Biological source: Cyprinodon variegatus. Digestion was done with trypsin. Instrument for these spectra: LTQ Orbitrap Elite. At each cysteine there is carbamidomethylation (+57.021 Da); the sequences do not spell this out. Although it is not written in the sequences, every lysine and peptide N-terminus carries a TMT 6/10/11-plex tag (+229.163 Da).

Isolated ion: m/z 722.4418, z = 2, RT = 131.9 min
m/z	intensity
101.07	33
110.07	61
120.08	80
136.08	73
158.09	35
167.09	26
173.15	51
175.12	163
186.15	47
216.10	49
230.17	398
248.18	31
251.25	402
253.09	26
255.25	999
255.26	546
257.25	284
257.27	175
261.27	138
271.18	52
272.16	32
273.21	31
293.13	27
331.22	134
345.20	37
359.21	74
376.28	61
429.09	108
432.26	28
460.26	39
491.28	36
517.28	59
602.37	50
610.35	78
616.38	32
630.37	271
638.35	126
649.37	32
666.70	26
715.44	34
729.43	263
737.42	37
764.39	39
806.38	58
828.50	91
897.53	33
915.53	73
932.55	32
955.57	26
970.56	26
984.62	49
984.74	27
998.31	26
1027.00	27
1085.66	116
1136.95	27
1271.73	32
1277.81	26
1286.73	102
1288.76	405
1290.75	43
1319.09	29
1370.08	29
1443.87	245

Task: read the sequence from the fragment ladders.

Precursor at m/z 722.4418 and 2+, hence neutral mass 1442.869 Da.

y series, read from the C-terminus, starting from water plus a proton (19.018):
y1 175.12: +156.10 = R
y(n) 616.38: +441.26 = an open gap
y(n) 715.44: +99.06 = V
y(n) 984.62: +269.18 = a mass that would fit L/I + R
y(n) 1085.66: +101.04 = T
Going from the last y ion to the whole peptide (MH+): 358.22 = E with the terminal +229.16

b fragments, read from the N-terminus, starting with one proton (1.007):
b1 359.21: +358.20 = E with the terminal +229.16
b2 460.26: +101.05 = T
b3 517.28: +57.02 = G
b4 630.37: +113.09 = L/I
b5 729.43: +99.06 = V
b6 828.50: +99.07 = V
b7 915.53: +87.03 = S

Given the precursor mass, the b ion at 915.53 and the y ion at 175.12 break bonds that are 354.23 apart: an open gap

From these steps alone: ETGLVVS<gap 354.23>R. Any L could be I.

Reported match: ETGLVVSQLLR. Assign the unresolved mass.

QLL accounts for the 354.23 gap (calc. 354.227).
Calculated mass 1442.866 Da; observed 1442.869 Da.

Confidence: 99%
Interpreted peaks: 101.07 is immonium Q; 158.09 is y1-NH3; 175.12 is y1; 230.17 is intact tag; 271.18 is y2-NH3; 272.16 is int TGL; 331.22 is a1; 359.21 is b1; 432.26 is a2; 460.26 is b2; 517.28 is b3; 602.37 is a4; 616.38 is y5; 630.37 is b4; 715.44 is y6; 729.43 is b5; 828.50 is b6; 897.53 is b7-H2O; 915.53 is b7; 984.62 is y9; 1085.66 is y10; 1443.87 is p